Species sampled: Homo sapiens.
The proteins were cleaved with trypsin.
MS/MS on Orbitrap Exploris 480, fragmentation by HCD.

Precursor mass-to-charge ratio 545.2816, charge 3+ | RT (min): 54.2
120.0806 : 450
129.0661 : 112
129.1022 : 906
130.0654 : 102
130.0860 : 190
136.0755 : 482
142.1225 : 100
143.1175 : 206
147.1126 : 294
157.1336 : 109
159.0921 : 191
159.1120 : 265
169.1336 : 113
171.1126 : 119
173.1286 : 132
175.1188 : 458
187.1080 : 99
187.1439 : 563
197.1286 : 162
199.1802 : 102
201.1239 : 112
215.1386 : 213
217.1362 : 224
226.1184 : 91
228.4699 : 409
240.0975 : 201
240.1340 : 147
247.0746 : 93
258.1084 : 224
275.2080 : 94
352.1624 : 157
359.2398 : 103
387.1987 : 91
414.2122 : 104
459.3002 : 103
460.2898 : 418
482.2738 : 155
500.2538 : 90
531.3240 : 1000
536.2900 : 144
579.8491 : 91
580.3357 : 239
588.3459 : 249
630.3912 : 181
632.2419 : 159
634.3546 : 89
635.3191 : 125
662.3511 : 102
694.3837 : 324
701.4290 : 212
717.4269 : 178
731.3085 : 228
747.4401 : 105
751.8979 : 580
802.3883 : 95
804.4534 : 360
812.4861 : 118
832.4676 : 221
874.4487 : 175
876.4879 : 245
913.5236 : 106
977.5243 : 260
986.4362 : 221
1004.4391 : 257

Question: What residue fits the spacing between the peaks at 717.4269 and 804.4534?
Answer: The residue matching the gap of 87.0265 is serine (S), residue mass 87.0320.

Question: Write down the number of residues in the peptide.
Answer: Length: 15 residues.

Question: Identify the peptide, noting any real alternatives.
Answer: MDNDRVVSSVATALR
Confidence: confident, 99%

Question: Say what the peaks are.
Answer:
| m/z | ion |
|---|---|
| 175.1188 | y1+ |
| 359.2398 | y3+ |
| 460.2898 | y4+ |
| 531.3240 | y5+ |
| 630.3912 | y6+ |
| 717.4269 | y7+ |
| 804.4534 | y8+ |
| 579.8491 | y11++ |
| 694.3837 | y13++ |
| 751.8979 | y14++ |
| 247.0746 | b2+ |
| 632.2419 | b5+ |
| 731.3085 | b6+ |
| 1004.4391 | b9+ |
| 986.4362 | b9-H2O+ |
Likely co-fragmented peptide: ITELM[Oxidation]QVLK (2+, m/z 545.81): y1+ 147.1126, b2+ 215.1386, y5+ 634.3546, y6+ 747.4401, y7+ 876.4879, y8+ 977.5243